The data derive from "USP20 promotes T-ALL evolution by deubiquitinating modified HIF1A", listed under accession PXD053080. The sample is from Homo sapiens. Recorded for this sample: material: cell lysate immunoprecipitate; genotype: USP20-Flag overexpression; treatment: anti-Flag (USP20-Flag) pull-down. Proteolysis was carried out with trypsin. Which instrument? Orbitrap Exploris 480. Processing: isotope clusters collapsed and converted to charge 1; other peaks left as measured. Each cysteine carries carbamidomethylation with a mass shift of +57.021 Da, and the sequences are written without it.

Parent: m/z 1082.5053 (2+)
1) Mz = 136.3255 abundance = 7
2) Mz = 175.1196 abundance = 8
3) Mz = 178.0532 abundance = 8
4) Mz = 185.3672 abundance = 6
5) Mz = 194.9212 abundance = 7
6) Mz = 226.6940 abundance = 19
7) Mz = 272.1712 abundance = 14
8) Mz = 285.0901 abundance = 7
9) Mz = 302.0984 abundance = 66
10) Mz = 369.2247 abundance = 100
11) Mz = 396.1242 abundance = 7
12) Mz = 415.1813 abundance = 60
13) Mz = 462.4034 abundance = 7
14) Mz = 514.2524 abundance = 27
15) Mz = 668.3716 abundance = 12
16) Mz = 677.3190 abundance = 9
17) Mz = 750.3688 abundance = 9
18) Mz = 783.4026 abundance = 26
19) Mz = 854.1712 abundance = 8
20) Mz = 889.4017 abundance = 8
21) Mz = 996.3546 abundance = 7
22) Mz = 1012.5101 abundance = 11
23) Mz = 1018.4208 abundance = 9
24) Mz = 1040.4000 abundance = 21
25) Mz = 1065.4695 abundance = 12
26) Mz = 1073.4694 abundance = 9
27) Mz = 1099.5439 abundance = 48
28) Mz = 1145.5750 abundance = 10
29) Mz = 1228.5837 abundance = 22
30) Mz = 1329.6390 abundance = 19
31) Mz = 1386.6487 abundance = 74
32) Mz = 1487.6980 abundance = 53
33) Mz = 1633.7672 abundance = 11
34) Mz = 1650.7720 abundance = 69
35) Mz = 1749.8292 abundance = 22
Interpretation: DGEIVYTGTESTQN(+0.98)GELPPR
Estimated probability: 0.99
Lower-ranked matches: -
Chemical formula: C91H142N24O37
Theoretical neutral mass: 2162.9968 Da
Explained intensity: 80%
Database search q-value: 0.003
Stretches of unproven order: D1-E3, T12-Q13, G15-L17
Fragment annotation:
* 175.1196 = y1
* 272.1712 = y2
* 369.2247 = y3
* 668.3716 = y6
* 783.4026 = y7
* 1012.5101 = y9
* 1099.5439 = y10
* 1228.5837 = y11
* 1329.6390 = y12
* 1386.6487 = y13
* 1487.6980 = y14
* 1650.7720 = y15
* 1749.8292 = y16
* 302.0984 = b3
* 415.1813 = b4
* 514.2524 = b5
* 677.3190 = b6
* 1065.4695 = b10